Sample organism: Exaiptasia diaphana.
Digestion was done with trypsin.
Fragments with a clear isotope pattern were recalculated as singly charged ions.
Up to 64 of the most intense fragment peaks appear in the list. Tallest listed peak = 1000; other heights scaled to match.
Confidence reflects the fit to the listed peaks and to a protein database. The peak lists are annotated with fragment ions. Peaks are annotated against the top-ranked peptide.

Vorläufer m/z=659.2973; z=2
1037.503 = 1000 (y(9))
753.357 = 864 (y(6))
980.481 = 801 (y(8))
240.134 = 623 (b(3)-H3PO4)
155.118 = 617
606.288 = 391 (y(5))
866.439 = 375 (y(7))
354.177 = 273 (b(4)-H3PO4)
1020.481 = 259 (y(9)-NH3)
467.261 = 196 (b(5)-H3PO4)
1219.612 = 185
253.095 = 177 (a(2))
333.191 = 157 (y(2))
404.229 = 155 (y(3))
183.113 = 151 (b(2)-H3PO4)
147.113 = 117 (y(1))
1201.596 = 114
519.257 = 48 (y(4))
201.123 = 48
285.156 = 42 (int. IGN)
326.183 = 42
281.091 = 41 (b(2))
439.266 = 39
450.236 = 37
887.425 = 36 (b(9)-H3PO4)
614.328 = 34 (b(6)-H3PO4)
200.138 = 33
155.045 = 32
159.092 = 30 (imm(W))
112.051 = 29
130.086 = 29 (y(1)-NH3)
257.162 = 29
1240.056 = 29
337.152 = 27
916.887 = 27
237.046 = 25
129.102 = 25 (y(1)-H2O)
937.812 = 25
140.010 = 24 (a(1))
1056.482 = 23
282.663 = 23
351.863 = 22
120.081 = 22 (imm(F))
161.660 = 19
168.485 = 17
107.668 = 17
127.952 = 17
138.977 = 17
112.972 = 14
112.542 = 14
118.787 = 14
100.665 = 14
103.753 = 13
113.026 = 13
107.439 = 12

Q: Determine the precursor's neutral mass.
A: 1316.580 Da, obtained as 2 × (m/z − 1.00728).

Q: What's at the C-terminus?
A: Lysine (K).

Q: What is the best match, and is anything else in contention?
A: S[Phospho]IGNLFSDAWK
Estimated probability: 99%